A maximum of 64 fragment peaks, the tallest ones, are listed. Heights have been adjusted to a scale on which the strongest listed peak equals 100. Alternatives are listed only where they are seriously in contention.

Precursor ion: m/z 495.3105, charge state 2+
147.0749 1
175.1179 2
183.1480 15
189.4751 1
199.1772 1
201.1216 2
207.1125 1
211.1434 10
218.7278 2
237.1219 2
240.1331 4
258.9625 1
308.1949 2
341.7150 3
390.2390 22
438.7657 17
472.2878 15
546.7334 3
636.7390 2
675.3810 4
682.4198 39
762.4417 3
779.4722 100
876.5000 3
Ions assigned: y1 (175.12); y4 (472.29); y6 (682.42); y6²⁺ (341.72); y7 (779.47); y7²⁺ (390.24); y8²⁺ (438.77); b2 (211.14); b3 (308.19); y7-NH3 (762.44); a2 (183.15); int. VT (201.12)
Call: IPPPLPVTR (confidence 0.99)
Precursor mass error: -0.5 ppm; Share of listed intensity explained: 90%; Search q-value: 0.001; Measured neutral mass: 988.606 Da; Peptide ends: one end was not made by the enzyme; Residues the ladder does not order: P4-L5, P6-T8

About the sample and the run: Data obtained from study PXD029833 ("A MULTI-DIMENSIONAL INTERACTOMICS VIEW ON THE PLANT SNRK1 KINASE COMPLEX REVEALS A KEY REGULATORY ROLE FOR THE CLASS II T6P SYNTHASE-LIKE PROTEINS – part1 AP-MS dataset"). This sample is of Arabidopsis thaliana origin. Cleavage enzyme: trypsin.